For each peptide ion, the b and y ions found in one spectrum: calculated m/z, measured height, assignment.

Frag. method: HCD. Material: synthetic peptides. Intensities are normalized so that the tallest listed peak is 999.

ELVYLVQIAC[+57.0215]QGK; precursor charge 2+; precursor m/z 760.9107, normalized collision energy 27
147.11 30 y1
204.13 80 y2
243.13 539 b2
332.19 80 y3
342.20 400 b3
452.24 20 y8^2
492.22 340 y4
505.27 230 b4
508.78 20 y9^2
563.26 430 y5
618.35 240 b5
639.85 40 y11^2
676.34 350 y6
717.42 130 b6
804.40 709 y7
845.48 70 b7
903.47 999 y8
958.56 60 b8
1016.56 509 y9
1029.60 20 b9
1179.62 629 y10
1278.69 150 y11

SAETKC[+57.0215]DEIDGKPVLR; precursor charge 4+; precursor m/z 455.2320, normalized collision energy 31
159.08 220 b2
175.12 80 y1
242.67 160 y4^2
288.12 10 b3
288.20 40 y2
335.22 100 y6^2
387.27 60 y3
392.74 80 y7^2
449.28 70 y8^2
477.25 40 y12^3
484.32 999 y4
510.94 100 y13^3
513.80 40 y9^2
553.95 40 y14^3
571.31 40 y10^2
577.63 70 y15^3
612.42 10 y5
651.33 140 y11^2
669.44 130 y6
715.38 50 y12^2
765.90 30 y13^2
784.47 150 y7
792.32 10 b7
897.55 20 y8
921.36 10 b8

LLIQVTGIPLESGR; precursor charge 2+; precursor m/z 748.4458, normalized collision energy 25
227.18 290 b2
232.14 20 y2
319.17 60 y3
340.26 120 b3
448.22 30 y4
468.32 180 b4
561.30 10 y5
567.39 250 b5
578.82 120 y11^2
635.36 200 y12^2
658.35 999 y6
668.43 120 b6
725.46 130 b7
771.44 110 y7
828.46 500 y8
838.54 250 b8
929.51 899 y9
1028.57 430 y10
1156.63 260 y11
1269.72 60 y12